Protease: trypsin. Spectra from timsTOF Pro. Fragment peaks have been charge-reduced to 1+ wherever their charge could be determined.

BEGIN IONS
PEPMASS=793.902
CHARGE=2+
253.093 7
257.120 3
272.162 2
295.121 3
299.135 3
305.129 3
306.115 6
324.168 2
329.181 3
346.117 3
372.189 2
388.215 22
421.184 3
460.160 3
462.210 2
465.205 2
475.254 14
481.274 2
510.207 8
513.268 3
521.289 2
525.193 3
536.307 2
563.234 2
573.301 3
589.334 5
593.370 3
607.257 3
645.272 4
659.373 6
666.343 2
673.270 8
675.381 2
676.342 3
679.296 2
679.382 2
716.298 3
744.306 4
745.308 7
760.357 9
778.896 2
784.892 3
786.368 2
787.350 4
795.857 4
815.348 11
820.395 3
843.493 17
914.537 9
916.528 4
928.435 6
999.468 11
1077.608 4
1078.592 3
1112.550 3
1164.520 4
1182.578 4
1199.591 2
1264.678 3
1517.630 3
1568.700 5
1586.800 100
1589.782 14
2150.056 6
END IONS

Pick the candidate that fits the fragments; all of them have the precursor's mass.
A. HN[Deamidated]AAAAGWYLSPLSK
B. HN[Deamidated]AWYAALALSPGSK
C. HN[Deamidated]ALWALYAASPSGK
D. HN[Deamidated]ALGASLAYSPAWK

B, namely HN[Deamidated]AWYAALALSPGSK.

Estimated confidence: very strong
Ion assignments:
b2+ 253.093
int ALS 272.162
b3-H2O+ 306.115
y4+ 388.215
int AWY 421.184
y5+ 475.254
b4+ 510.207
y7+ 659.373
b5+ 673.270
b6+ 744.306
precursor-H2O++ 784.892
a7+ 787.350
b7+ 815.348
y9+ 843.493
y10+ 914.537
b8+ 928.435
b9+ 999.468
y11+ 1077.608
b10+ 1112.550
b11-NH3+ 1182.578
b11+ 1199.591
precursor+ 1586.800